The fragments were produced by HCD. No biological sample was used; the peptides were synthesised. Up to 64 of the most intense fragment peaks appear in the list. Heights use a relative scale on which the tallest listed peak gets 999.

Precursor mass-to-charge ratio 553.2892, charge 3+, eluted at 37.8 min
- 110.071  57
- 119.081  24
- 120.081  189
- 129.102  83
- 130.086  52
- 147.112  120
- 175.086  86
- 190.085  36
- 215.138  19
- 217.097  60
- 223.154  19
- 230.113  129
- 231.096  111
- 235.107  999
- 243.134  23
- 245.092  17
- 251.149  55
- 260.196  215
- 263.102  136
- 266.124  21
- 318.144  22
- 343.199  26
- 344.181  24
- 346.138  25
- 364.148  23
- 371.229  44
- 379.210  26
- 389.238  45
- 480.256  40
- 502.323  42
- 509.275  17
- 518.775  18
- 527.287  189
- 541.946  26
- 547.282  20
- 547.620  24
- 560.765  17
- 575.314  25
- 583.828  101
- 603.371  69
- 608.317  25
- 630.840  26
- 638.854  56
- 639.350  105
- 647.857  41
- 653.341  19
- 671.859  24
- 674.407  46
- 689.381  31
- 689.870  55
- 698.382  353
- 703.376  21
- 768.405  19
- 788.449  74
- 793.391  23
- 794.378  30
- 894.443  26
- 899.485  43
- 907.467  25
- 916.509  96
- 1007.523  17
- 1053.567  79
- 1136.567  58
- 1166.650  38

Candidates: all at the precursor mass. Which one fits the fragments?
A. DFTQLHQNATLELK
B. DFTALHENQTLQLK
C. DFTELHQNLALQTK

A
Matched fragment ions of the b and y series: 16 for A, 6 for B and 5 for C.

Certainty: almost certain
Marked peaks: 147.11 is y1 +K; 260.20 is y2 +L; 389.24 is y3 +E; 502.32 is y4 +L; 603.37 is y5 +T; 674.41 is y6 +A; 788.45 is y7 +N; 916.51 is y8 +Q; 1053.57 is y9 +H; 527.29 is y9^2; 1166.65 is y10 +L; 583.83 is y10^2; 647.86 is y11^2 +Q; 698.38 is y12^2 +T; 263.10 is b2 +DF; 364.15 is b3 +T; 129.10 is y1-H2O; 130.09 is y1-NH3; 371.23 is y3-H2O; 899.49 is y8-NH3; 518.78 is y9-NH3^2; 575.31 is y10-NH3^2; 638.85 is y11-H2O^2; 639.35 is y11-NH3^2; 689.38 is y12-H2O^2; 689.87 is y12-NH3^2; 245.09 is b2-H2O; 346.14 is b3-H2O; 235.11 is a2; 547.28 is p-H2O^3; 215.14 is internal TL; 223.15 is internal LH-CO; 230.11 is internal TQ; 243.13 is internal LE; 251.15 is internal LH; 266.12 is internal HQ; 343.20 is internal TQL; 344.18 is internal TLE; 379.21 is internal QLH; 480.26 is internal TQLH; 110.07 is imm H; 120.08 is imm F; 547.62 is p-H2O^3+i